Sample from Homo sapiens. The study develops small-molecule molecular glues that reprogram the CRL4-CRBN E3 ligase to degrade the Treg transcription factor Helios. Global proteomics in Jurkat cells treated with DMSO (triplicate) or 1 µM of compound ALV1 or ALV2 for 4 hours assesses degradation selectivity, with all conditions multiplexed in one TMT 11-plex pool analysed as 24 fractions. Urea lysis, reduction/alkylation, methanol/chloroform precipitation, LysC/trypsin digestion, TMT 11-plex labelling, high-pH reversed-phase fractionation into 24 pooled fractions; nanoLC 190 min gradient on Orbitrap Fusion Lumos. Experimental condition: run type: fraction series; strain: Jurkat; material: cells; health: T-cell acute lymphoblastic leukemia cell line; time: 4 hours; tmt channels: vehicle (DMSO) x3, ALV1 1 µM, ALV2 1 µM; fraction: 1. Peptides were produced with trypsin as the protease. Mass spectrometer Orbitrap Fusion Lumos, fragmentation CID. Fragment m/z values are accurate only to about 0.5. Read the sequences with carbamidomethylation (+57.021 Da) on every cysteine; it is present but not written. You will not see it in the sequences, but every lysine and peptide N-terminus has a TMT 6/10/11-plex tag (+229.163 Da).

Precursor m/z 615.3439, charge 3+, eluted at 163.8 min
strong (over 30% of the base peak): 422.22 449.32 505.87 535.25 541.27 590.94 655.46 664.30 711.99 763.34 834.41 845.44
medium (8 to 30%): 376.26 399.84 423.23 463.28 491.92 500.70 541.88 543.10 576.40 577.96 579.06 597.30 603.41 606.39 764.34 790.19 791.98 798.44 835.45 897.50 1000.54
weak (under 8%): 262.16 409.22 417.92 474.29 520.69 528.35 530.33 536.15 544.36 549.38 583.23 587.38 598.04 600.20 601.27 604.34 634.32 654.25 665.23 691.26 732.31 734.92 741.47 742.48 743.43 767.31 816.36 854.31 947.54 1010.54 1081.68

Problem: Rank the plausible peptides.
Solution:
1. ELTGPAVLAVELCSR [almost certain]

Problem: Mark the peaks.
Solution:
y2 262.16
b6++ 399.84
y7++ 417.92
y3 422.22
y3 13C 423.23
b7++ 449.32
y8++ 474.29
b8++ 505.87
y4 535.25
y4 13C 536.15
b9++ 541.27
b10++ 590.94
b11++ 655.46
y5 664.30
y5 13C 665.23
b12++ 711.99
y6 763.34
y6 13C 764.34
b13++ 791.98
b6 798.44
y7-H2O 816.36
y7 834.41
b7 897.50
y8 947.54
b8 1010.54
b9 1081.68

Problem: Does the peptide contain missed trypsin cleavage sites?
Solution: No, none.